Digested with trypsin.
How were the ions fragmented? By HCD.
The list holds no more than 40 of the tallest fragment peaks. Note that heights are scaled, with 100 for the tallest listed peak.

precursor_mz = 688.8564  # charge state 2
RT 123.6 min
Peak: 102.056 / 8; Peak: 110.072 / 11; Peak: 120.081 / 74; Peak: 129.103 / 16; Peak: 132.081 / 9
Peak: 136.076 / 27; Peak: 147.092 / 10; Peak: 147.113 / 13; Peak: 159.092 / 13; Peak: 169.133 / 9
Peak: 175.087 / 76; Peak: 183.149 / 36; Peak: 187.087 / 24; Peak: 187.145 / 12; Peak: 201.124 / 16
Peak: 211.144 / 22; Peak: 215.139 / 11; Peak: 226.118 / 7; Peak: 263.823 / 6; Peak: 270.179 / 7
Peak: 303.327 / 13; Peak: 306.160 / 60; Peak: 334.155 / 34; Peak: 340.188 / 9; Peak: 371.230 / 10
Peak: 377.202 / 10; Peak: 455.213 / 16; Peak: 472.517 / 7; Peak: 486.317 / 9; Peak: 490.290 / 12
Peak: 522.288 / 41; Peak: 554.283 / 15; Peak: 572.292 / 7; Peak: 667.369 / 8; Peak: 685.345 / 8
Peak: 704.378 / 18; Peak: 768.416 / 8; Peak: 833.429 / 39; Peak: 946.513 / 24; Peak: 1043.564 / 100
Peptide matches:
* FWPLEDVLTEK [confident]
Modifications: none | Molecular formula: C66H97N13O19 | Calculated monoisotopic mass: 1375.7024 Da | Error: -3.0 ppm | Cleavages seen: 7 of 10 | Measured neutral mass: 1375.698 Da | Residues whose order the peaks leave open: F1-W2, D6-V7, T9-E10
Peak labels:
Peak: 102.056 / 8 E immonium; Peak: 110.072 / 11 ?; Peak: 120.081 / 74 F immonium; Peak: 129.103 / 16 y1-H2O; Peak: 132.081 / 9 ?
Peak: 136.076 / 27 ?; Peak: 147.092 / 10 ?; Peak: 147.113 / 13 y1; Peak: 159.092 / 13 W immonium; Peak: 169.133 / 9 ?
Peak: 175.087 / 76 ?; Peak: 183.149 / 36 int PL-CO; Peak: 187.087 / 24 ?; Peak: 187.145 / 12 int LT-CO; Peak: 201.124 / 16 ?
Peak: 211.144 / 22 int PL; Peak: 215.139 / 11 int LT; Peak: 226.118 / 7 ?; Peak: 263.823 / 6 ?; Peak: 270.179 / 7 ?
Peak: 303.327 / 13 ?; Peak: 306.160 / 60 a2; Peak: 334.155 / 34 b2; Peak: 340.188 / 9 int PLE; Peak: 371.230 / 10 ?
Peak: 377.202 / 10 y3; Peak: 455.213 / 16 int PLED; Peak: 472.517 / 7 ?; Peak: 486.317 / 9 ?; Peak: 490.290 / 12 y4
Peak: 522.288 / 41 y9++; Peak: 554.283 / 15 int PLEDV; Peak: 572.292 / 7 ?; Peak: 667.369 / 8 int PLEDVL; Peak: 685.345 / 8 ?
Peak: 704.378 / 18 y6; Peak: 768.416 / 8 ?; Peak: 833.429 / 39 y7; Peak: 946.513 / 24 y8; Peak: 1043.564 / 100 y9